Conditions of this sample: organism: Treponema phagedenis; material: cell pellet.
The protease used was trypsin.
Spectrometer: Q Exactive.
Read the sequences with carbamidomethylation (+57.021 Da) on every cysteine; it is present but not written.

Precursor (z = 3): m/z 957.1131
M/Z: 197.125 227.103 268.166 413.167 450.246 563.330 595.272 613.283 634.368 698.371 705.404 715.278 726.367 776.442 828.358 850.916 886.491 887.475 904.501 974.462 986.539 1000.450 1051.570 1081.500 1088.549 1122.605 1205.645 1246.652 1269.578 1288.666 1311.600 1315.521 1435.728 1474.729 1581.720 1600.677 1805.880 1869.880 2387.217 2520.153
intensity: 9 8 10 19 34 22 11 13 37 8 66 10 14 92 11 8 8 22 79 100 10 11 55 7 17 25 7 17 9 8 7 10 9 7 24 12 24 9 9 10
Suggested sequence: ATINDGQYHPVDSSDM(ox)AFQAAAIGAFR, 90%
Modifications: oxidation on M16 | Formula: C124H185N35O42S | Monoisotopic mass: 2868.3137 Da | Intensity explained: 60% | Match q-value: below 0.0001
Annotation: 268.166: b3-H2O+, 450.246: y4+, 563.330: y5+, 634.368: y6+, 705.404: y7+, 776.442: y8+, 887.475: y9-NH3+, 904.501: y9+, 1000.450: b9+, 1051.570: y10+, 1122.605: y11+, 1205.645: y12-CH4SO+, 1311.600: b12+, 1600.677: b15+, 1805.880: y18-CH4SO+, 1869.880: y18+, 2520.153: y24-CH4SO+